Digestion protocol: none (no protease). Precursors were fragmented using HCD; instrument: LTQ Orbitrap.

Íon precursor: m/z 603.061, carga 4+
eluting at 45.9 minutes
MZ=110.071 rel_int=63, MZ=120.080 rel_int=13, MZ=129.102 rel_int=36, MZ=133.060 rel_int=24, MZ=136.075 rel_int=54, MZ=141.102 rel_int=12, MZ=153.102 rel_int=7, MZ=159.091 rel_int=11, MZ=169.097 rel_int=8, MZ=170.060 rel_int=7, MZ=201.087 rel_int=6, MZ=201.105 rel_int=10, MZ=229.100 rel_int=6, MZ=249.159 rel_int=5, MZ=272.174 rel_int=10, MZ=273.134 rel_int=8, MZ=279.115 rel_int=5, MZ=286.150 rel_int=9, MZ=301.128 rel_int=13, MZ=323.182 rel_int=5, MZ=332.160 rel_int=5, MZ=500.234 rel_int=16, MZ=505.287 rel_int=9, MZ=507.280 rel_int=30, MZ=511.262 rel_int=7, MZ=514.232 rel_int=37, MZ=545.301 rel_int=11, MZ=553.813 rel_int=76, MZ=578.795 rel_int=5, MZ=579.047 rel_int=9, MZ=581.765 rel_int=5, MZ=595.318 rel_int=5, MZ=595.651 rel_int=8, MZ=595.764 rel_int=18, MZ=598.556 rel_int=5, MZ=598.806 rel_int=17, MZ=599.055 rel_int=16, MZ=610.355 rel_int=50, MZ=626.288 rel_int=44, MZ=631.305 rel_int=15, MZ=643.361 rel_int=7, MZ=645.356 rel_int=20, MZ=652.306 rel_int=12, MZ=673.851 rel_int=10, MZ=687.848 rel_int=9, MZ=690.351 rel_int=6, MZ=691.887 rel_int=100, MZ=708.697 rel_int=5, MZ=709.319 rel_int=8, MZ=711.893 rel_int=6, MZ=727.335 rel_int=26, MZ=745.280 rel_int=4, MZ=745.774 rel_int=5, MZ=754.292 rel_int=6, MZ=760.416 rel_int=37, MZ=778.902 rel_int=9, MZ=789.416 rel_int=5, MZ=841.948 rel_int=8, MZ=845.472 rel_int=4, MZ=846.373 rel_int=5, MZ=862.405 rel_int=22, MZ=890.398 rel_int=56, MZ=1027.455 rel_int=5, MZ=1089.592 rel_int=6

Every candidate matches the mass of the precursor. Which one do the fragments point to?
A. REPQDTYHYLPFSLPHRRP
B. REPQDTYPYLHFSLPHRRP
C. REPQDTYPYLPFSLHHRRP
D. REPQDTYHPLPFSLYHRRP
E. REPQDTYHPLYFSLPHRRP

A
Matched ions (b and y): 19 for A, 13 for B, 12 for C, 15 for D and 16 for E.

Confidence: 99%
Fragment annotation:
691.887 → y11(2+)
553.813 → y9(2+)
110.071 → imm. H
890.398 → b7
136.075 → imm. Y
610.355 → y10(2+)
626.288 → b5
760.416 → y12(2+)
514.232 → b8(2+)
507.280 → y12(3+)
727.335 → b6
862.405 → a7
645.356 → y5-NH3
595.764 → b9(2+)
598.806 → p-NH3(4+)
599.055 → p-NH3(4+) iso1
120.080 → imm. F
301.128 → internal YH
652.306 → b10(2+)
545.301 → y9-NH3(2+)
272.174 → y2
505.287 → y8(2+)
286.150 → b2
595.651 → y14(3+) iso1
273.134 → internal YH-CO
841.948 → y13(2+)
709.319 → b6-H2O
511.262 → b4
1089.592 → y9-NH3
1027.455 → b8
323.182 → y5-NH3(2+)
595.318 → y14(3+)
332.160 → internal PFS
598.556 → p-H2O(4+)
708.697 → y17(3+)
845.472 → y7-NH3